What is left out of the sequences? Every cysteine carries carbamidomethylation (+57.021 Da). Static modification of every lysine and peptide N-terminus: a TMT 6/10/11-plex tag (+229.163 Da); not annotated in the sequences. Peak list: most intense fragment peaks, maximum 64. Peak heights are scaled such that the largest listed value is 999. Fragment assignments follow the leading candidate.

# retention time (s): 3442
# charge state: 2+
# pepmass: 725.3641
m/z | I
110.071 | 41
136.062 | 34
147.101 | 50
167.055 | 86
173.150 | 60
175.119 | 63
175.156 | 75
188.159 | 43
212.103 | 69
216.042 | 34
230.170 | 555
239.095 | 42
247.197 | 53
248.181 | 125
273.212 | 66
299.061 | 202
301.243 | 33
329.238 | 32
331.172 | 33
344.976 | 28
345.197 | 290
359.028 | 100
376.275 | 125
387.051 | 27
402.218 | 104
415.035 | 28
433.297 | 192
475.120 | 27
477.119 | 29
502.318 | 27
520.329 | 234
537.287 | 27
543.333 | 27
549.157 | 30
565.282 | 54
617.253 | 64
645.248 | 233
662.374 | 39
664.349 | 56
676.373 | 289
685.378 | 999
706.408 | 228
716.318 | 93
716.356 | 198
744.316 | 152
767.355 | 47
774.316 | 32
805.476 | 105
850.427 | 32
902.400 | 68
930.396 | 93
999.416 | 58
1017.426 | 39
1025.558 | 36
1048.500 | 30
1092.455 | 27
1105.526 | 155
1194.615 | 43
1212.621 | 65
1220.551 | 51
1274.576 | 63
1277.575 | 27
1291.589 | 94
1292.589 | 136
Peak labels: 376.275 [y1], 433.297 [y2], 520.329 [y3], 706.408 [y4], 805.476 [y5], 1048.500 [y6], 1105.526 [y7], 345.197 [b1], 402.218 [b2], 645.248 [b3], 744.316 [b4], 930.396 [b5], 1017.426 [b6], 502.318 [y3-H2O], 999.416 [b6-H2O], 617.253 [a3], 716.318 [a4], 902.400 [a5], 676.373 [p-H3PO4²⁺], 716.356 [p-H2O²⁺], 216.042 [Imm-Y(ph)], 230.170 [intact tag]
Candidates, best first:
1. DGY(ph)VWSGK (0.99)
Modifications: phosphorylation on Y3 | Theoretical neutral mass: 1448.7107 Da | Error: +2.0 ppm | Explained intensity: 51% | Bonds covered: 7 of 7 | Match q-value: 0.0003 | Taxon: Homo sapiens | Order taken from the database: none

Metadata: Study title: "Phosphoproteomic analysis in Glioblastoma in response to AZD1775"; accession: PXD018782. Taxon: Homo sapiens. The sample: strain: patient-derived xenograft line GBM84; material: glioblastoma xenograft tumour tissue; health: glioblastoma; method: TMT6plex labelling. Protease for the digest: trypsin. Ion dissociation was performed by HCD.